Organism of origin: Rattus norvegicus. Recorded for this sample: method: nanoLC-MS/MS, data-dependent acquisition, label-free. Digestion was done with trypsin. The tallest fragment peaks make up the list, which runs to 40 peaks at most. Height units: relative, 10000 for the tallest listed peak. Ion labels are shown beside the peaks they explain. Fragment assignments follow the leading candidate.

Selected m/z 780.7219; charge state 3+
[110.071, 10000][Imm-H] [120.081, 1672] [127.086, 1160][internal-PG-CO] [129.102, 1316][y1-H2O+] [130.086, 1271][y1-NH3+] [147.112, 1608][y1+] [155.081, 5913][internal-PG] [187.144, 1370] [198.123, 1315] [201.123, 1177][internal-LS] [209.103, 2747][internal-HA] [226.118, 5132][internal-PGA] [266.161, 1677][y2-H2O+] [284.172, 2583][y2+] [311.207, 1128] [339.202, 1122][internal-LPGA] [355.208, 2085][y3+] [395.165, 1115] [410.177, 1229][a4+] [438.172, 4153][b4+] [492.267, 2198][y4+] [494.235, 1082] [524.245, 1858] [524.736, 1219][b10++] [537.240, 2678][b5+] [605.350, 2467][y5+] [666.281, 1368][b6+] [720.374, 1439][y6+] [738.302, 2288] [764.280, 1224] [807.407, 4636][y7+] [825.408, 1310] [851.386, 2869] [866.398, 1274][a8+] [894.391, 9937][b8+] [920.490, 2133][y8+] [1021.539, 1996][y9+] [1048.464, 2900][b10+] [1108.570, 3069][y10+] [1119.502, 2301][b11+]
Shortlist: {"(carb)-AADHVEDLPGALSTLSDLHAHK": 0.85}
Calculated monoisotopic mass: 2339.1506 Da
Matched intensity: 83%
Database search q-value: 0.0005
Order taken from the database: A1-H4, D7-L8, P9-G10